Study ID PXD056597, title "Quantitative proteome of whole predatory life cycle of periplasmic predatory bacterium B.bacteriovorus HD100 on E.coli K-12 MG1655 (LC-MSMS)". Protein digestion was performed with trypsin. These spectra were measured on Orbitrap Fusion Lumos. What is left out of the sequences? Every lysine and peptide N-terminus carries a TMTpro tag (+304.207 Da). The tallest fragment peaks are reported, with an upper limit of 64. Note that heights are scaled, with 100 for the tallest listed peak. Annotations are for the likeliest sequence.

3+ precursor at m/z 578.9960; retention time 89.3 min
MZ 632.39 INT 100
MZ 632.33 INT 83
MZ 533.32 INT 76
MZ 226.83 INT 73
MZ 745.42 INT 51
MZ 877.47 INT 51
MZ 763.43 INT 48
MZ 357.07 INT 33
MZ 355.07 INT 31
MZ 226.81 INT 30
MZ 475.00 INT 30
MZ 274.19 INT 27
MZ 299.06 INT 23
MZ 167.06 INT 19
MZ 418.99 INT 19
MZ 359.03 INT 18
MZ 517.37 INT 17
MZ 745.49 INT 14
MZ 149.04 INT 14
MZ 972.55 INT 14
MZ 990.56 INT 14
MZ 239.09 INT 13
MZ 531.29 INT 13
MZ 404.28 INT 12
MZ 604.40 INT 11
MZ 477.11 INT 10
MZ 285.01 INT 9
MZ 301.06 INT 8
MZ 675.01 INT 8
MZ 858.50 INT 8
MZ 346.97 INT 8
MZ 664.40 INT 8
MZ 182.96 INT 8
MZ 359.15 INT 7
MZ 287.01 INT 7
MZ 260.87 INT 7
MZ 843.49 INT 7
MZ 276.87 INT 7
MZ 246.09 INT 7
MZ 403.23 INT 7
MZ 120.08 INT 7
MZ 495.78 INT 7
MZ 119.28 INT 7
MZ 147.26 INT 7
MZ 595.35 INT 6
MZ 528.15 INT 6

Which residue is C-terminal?
Arginine, R.

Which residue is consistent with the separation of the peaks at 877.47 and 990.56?
Between the peaks lies a gap of 113.09, matching leucine or isoleucine (L/I), for which the residue mass is 113.08.

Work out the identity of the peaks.
246.09: MN internal, 274.19: y2, 359.15: TQE internal, 403.23: y3, 531.29: y4, 533.32: b2, 604.40: a3, 632.33: y5, 632.39: b3, 745.42: y6, 763.43: b4, 858.50: y7, 877.47: b5, 972.55: y8, 990.56: b6

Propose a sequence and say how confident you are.
IDVMNLLTQEVR
Confidence: 0.99

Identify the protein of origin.
histidine kinase (kdpD, Q6MLZ7), residues 365 to 376.

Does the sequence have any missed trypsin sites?
None present.

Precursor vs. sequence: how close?
The theoretical value, m/z 578.9963, yields a relative error of -0.5 ppm.